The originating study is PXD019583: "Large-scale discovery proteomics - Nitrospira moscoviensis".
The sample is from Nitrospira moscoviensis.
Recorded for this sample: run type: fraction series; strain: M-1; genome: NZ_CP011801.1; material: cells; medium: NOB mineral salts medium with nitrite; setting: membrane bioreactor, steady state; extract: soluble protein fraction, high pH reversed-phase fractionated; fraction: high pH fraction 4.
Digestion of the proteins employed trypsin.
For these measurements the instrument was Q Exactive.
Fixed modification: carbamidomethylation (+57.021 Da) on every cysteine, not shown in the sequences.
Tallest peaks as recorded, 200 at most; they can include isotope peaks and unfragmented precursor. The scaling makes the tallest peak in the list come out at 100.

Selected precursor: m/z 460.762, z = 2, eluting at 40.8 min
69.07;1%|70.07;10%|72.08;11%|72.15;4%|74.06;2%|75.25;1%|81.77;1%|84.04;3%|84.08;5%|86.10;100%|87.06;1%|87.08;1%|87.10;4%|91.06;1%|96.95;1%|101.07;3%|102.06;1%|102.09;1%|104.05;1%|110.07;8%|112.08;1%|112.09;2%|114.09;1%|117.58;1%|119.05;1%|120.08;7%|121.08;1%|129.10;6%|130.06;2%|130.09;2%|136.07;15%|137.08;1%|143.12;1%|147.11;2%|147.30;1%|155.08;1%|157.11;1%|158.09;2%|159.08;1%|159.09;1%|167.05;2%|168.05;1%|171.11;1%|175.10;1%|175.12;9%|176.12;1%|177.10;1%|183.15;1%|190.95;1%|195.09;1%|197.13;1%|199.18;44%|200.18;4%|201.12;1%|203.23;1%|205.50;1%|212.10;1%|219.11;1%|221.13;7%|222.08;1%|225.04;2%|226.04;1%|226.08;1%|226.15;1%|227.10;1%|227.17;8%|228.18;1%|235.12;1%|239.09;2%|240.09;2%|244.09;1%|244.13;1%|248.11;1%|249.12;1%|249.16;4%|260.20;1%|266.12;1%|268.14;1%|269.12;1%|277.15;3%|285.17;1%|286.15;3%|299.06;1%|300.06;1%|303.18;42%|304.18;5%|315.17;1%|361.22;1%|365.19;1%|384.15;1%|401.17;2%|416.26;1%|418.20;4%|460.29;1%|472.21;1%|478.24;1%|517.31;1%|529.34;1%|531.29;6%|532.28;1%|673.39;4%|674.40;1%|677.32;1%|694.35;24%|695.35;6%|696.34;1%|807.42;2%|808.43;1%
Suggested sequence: LIYLDQR
Estimated probability: 99%
Lower-ranked matches: none close
Explained intensity: 71%
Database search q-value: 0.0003
Precursor neutral mass: 919.509 Da
Stretches of unproven order: none
Peak identities: 175.12 (y1); 303.18 (y2); 418.20 (y3); 531.29 (y4); 694.35 (y5); 227.17 (b2); 157.11 (y1-18); 158.09 (y1-17); 285.17 (y2-18); 286.15 (y2-17); 401.17 (y3-17); 677.32 (y5-17); 199.18 (a2); 244.09 (internal DQ); 249.16 (internal IY-28); 277.15 (internal IY); 84.04 (Imm-Q-17); 86.10 (Imm-L/I); 101.07 (Imm-Q); 112.09 (Imm-R-17); 136.07 (Imm-Y); 87.10 (Imm-L/I isotope); 137.08 (Imm-Y isotope); 176.12 (y1 isotope); 200.18 (a2 isotope); 228.18 (b2 isotope); 304.18 (y2 isotope); 695.35 (y5 isotope)